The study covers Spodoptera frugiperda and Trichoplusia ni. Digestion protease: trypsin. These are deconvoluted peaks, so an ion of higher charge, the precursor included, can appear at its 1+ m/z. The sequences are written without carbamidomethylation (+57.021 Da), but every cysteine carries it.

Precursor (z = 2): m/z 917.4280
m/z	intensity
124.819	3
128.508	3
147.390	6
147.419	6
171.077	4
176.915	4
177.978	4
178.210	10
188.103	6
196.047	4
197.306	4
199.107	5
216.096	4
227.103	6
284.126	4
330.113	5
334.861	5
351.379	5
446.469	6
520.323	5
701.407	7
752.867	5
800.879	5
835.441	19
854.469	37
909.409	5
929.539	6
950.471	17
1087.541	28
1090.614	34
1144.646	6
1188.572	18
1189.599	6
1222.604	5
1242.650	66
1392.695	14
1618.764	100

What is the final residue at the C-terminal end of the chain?
Residue: arginine (R).

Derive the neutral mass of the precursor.
That works out to 1832.841 Da: (m/z − 1.00728) × 2.

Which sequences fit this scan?
NTPEGFTHDWEVFVR
Probability correct: 0.99

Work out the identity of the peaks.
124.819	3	?
128.508	3	?
147.390	6	?
147.419	6	?
171.077	4	?
176.915	4	?
177.978	4	?
178.210	10	?
188.103	6	a2
196.047	4	?
197.306	4	?
199.107	5	int. TP
216.096	4	b2
227.103	6	int. PE
284.126	4	int. PEG
330.113	5	?
334.861	5	?
351.379	5	?
446.469	6	?
520.323	5	y4
701.407	7	?
752.867	5	?
800.879	5	y13-H2O++
835.441	19	y6
854.469	37	?
909.409	5	?
929.539	6	?
950.471	17	y7
1087.541	28	y8
1090.614	34	?
1144.646	6	?
1188.572	18	y9
1189.599	6	?
1222.604	5	?
1242.650	66	?
1392.695	14	y11
1618.764	100	y13

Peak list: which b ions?
b2.

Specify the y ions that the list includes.
y4, y6, y7, y8, y9, y11 and y13.